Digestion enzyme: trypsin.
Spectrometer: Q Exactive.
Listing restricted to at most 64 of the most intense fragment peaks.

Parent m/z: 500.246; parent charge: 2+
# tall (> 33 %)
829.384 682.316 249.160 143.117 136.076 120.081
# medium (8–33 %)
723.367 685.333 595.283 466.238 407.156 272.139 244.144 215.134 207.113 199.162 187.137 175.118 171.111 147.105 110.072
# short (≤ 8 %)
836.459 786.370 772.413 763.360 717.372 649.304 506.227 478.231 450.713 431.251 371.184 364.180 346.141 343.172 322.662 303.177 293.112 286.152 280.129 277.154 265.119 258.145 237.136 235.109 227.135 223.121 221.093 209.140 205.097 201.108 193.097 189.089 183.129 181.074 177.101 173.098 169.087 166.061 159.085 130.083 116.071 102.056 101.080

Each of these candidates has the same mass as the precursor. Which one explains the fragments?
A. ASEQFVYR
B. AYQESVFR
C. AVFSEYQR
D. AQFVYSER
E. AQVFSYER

Choice C (AVFSEYQR).

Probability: 99%
Matched peaks:
Imm-E	102.056
Imm-F	120.081
Imm-Y	136.076
a2	143.117
b2	171.111
y1	175.118
FS-CO internal	207.113
FS internal	235.109
EY-CO internal	265.119
y2-NH3	286.152
EY internal	293.112
y2	303.177
y3	466.238
y4	595.283
y5	682.316
y6	829.384